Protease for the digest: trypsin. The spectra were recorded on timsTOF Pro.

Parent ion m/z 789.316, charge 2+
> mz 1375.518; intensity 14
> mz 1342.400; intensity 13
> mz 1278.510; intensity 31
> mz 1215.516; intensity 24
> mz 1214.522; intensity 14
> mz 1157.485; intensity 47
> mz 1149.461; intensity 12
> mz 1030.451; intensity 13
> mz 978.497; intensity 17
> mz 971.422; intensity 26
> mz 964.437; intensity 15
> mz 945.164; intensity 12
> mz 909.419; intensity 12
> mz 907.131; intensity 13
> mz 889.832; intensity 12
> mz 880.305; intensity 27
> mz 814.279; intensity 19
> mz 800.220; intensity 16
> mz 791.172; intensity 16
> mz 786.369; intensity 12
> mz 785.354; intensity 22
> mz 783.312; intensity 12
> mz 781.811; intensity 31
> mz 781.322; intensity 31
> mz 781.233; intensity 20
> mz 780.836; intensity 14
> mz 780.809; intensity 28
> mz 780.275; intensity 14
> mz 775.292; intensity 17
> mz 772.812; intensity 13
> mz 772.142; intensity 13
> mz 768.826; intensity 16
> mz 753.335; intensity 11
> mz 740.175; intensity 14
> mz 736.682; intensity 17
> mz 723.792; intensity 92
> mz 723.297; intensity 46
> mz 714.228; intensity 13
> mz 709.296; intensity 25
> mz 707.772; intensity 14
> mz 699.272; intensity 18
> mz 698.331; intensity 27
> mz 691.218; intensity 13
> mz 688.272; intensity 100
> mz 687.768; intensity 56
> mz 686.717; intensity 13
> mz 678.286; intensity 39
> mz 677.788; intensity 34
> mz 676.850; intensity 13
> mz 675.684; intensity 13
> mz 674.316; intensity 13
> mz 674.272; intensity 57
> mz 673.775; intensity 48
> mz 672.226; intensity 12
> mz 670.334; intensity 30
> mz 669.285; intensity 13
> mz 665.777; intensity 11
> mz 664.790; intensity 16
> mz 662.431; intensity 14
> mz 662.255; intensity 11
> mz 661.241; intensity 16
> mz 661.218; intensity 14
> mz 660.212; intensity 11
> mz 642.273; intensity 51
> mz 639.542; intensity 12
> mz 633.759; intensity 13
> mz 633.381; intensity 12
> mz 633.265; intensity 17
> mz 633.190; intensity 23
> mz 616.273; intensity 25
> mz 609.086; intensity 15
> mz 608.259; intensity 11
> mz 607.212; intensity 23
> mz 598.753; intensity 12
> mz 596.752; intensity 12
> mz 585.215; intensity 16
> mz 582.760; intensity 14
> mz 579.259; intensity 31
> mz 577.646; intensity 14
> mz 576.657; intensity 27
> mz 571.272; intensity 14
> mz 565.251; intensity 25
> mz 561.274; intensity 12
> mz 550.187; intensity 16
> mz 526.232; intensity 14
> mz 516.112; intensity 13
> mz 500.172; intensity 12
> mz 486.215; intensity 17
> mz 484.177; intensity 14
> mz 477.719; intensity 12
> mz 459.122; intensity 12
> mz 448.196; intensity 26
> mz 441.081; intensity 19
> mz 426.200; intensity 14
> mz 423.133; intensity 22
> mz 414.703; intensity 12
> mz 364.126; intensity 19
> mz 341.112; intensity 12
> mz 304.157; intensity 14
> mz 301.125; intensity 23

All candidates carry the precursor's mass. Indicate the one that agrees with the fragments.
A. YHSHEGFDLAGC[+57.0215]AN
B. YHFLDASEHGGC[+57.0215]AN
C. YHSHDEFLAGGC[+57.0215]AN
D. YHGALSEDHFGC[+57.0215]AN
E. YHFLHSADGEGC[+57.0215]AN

E
Looking at matched b and y ions, we get 7 for A, 9 for B, 7 for C, 8 for D and 15 for E.

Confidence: secure
Annotated peaks:
m/z 301.125: b(2)
m/z 364.126: y(3)
m/z 448.196: b(3)
m/z 486.215: b(8)++
m/z 500.172: y(10)-H2O++
m/z 550.187: y(5)
m/z 561.274: b(4)
m/z 579.259: b(10)++
m/z 598.753: b(11)-H2O++
m/z 607.212: y(6)
m/z 670.334: a(5)
m/z 687.768: b(12)++
m/z 698.331: b(5)
m/z 699.272: y(13)-NH3++
m/z 707.772: y(13)++
m/z 723.297: b(13)++
m/z 780.809: p-NH3++
m/z 785.354: b(6)
m/z 880.305: y(9)
m/z 971.422: b(8)
m/z 1157.485: b(10)
m/z 1214.522: b(11)